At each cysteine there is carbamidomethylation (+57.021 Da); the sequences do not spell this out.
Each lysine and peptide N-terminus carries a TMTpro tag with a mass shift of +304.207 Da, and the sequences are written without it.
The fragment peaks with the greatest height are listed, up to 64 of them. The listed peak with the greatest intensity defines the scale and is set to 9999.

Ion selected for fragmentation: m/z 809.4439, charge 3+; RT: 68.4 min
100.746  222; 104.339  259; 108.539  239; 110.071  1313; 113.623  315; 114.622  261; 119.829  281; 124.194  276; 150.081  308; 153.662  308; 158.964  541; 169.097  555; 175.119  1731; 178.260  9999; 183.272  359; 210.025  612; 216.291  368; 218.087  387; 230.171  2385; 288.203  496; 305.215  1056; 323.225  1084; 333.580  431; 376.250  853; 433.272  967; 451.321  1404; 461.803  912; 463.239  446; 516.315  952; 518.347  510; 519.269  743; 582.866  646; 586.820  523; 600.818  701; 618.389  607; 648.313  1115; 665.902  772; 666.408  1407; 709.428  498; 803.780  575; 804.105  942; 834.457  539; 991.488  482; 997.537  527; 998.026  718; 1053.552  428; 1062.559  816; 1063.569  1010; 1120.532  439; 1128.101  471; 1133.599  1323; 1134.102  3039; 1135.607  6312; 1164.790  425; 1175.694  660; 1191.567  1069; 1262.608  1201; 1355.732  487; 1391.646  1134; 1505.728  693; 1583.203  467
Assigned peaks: 175.12: y1; 288.20: y2; 519.27: y4; 648.31: y5; 991.49: y8; 1120.53: y9; 1191.57: y10; 1262.61: y11; 1391.65: y12; 997.54: y15++; 433.27: b1; 461.80: b3++; 518.35: b4++; 582.87: b5++; 618.39: b6++; 305.22: whole tag
Peptide: QGKLEAAETLEECALR
Probability: 0.99
Elemental formula: C91[13C]14H178N24[15N]4O34S | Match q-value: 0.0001 | From protein: Kinesin light chain 4 (Klc4, Q9DBS5) | Location: 477-492 | Taxon: Mus musculus | Order not shown by the fragments: G2-K3, T9-E11, C13-A14

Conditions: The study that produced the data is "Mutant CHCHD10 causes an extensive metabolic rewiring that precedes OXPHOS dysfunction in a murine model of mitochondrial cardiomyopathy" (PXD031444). The material is from Mus musculus. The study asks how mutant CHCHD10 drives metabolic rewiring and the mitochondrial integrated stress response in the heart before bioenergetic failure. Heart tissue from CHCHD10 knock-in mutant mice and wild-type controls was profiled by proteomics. Sample details: material: heart. Proteins were digested with trypsin. Spectra were recorded on Orbitrap Fusion Lumos using HCD fragmentation.